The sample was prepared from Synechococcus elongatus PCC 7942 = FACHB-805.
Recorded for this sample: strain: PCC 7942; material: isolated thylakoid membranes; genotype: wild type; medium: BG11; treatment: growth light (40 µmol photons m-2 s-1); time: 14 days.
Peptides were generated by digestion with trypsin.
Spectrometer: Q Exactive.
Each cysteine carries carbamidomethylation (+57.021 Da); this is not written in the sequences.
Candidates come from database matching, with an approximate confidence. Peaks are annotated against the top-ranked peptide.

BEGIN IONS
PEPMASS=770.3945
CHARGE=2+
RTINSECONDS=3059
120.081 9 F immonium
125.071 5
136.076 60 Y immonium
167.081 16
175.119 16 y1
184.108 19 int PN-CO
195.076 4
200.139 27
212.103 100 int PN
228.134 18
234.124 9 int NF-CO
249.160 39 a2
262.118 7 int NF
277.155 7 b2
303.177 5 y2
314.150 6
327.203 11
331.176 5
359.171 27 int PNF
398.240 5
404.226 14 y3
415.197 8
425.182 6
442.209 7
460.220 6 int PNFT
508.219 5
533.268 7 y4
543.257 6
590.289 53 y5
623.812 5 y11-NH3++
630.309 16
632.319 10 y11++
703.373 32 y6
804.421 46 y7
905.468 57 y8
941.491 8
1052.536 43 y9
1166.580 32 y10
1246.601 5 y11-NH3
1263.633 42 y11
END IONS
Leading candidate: IYPNFTTLGETQR, probability 99%
PTMs: none; Molecular formula: C69H106N18O22; Calculated mass: 1538.7729 Da; Error: +1.0 ppm; Bonds covered: 11 of 12; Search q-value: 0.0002; Observed mass: 1538.774 Da; Order taken from the database: I1-Y2